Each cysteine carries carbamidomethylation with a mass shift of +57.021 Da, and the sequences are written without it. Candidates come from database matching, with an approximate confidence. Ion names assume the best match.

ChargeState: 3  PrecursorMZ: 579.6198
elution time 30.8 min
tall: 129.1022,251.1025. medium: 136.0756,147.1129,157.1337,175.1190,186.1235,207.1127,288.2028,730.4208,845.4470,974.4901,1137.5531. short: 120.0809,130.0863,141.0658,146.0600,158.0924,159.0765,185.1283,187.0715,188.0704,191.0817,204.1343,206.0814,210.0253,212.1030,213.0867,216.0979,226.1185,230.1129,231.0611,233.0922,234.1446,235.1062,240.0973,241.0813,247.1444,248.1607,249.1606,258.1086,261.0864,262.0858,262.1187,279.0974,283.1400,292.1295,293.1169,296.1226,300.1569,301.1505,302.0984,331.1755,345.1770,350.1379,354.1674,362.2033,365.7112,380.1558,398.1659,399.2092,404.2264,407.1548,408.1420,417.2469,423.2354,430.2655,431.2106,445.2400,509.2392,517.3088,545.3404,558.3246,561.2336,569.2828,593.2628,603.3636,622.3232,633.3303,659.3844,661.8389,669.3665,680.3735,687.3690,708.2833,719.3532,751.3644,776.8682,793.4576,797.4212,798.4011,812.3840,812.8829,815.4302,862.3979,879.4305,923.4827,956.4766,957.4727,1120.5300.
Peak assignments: 136.0756: imm Y | 157.1337: a2 | 158.0924: y1-NH3 | 175.1190: y1 | 185.1283: b2 | 288.2028: y2 | 300.1569: b3 | 301.1505: internal-DGK | 302.0984: internal-ADD | 365.7112: y6 2+ | 408.1420: internal-YED | 417.2469: y3 | 545.3404: y4 | 569.2828: y9 2+ | 633.3303: y10 2+ | 659.3844: y5 | 661.8389: y11 2+ | 719.3532: y12 2+ | 730.4208: y6 | 776.8682: y13 2+ | 812.3840: y14 2+ | 812.8829: y14 2+ isotope | 845.4470: y7 | 956.4766: y8-H2O | 957.4727: y8-NH3 | 974.4901: y8 | 1120.5300: y9-NH3 | 1137.5531: y9
Likeliest peptide: LADDGKYEDANKELR, probability 99%
Modified residues: none
Calculated monoisotopic mass: 1735.8377 Da
Precursor mass error: -0.1 ppm
Source protein: Protein-export membrane protein SecF (secF, Q73PW5)
Precursor neutral mass: 1735.838 Da

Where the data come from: The sample was taken from Treponema denticola ATCC 35405. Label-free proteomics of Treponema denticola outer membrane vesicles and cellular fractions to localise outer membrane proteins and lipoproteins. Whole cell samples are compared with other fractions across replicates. Sample details: strain: ATCC 35405. The proteins had been digested by trypsin. Instrument: Q Exactive.